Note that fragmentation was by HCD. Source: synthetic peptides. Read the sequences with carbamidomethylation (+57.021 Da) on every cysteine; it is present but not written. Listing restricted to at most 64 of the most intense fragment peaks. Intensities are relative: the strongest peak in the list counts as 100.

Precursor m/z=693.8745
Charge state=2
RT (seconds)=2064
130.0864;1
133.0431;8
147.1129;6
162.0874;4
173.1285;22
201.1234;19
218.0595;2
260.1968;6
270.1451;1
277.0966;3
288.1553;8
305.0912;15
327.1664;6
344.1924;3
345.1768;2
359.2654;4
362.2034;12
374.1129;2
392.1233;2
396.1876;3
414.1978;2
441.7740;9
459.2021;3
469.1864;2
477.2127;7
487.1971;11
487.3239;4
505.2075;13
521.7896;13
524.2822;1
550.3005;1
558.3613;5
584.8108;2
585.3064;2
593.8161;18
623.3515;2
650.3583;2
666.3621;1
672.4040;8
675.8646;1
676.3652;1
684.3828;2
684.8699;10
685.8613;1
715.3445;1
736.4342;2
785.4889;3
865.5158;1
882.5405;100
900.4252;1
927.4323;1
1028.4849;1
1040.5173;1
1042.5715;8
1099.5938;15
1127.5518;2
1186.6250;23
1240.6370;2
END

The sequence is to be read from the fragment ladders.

The precursor ion at m/z 693.8745 carries charge 2+, so its neutral mass is 1385.734 Da.

From the C-terminus, the y series, with water plus one proton (19.018) as its origin:
y1 147.1129: +128.0951 = K
y2 260.1968: +113.0839 = L/I
y3 359.2654: +99.0686 = V
y4 487.3239: +128.0585 = Q
y5 558.3613: +71.0374 = A
y6 672.4040: +114.0427 = N
y7 785.4889: +113.0849 = L/I
y8 882.5405: +97.0516 = P
y9 1042.5715: +160.0310 = C(+57.02)
y10 1099.5938: +57.0223 = G
y11 1186.6250: +87.0312 = S
Between the last y ion and the whole peptide (MH+): 200.12 = a gap that could be L/I + S, or T + V

b ladder (N-terminus first), start = proton (1.007):
b2 201.1234: +200.1161 = a gap that could be L/I + S, or T + V
b3 288.1553: +87.0319 = S
b4 345.1768: +57.0215 = G
b5 505.2075: +160.0307 = C(+57.02)
b7 715.3445: +210.1370 = a gap that could be L/I + P
b9 900.4252: +185.0807 = a gap that could be A + N, or G + Q
b10 1028.4849: +128.0597 = Q
b11 1127.5518: +99.0669 = V
b12 1240.6370: +113.0852 = L/I
From the last b ion to the whole peptide (MH+, less water): 128.09 = K

Partial sequence: [gap 200.1161]SGCPLNAQVLK. L is written for L/I.

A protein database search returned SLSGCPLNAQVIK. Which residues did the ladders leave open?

- SL: calculated 200.116, observed 200.1161
Peptide mass: 1385.734 Da (calculated).

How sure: secure, 99%
Explained peaks: y8+ = 882.5405 | y11+ = 1186.6250 | a2+ = 173.1285 | b2+ = 201.1234 | y11++ = 593.8161 | y10+ = 1099.5938 | internal SGC = 305.0912 | b5+ = 505.2075 | y9++ = 521.7896 | b5-H2O+ = 487.1971 | p-H2O++ = 684.8699 | y8++ = 441.7740 | b3+ = 288.1553 | y6+ = 672.4040 | Imm-C(cam) = 133.0431 | y9+ = 1042.5715 | a5+ = 477.2127 | y1+ = 147.1129 | y2+ = 260.1968 | b4-H2O+ = 327.1664 | y5+ = 558.3613 | y4+ = 487.3239 | y3+ = 359.2654 | y7+ = 785.4889 | b4+ = 345.1768 | y12++ = 650.3583 | internal PLNAQV = 623.3515 | b11+ = 1127.5518 | internal GC = 218.0595 | y11-NH3++ = 585.3064 | b12+ = 1240.6370 | y11-H2O++ = 584.8108 | y8-NH3+ = 865.5158 | b3-H2O+ = 270.1451 | y10++ = 550.3005 | b7+ = 715.3445 | y1-NH3+ = 130.0864 | b9+ = 900.4252 | b10+ = 1028.4849 | internal PLNAQ = 524.2822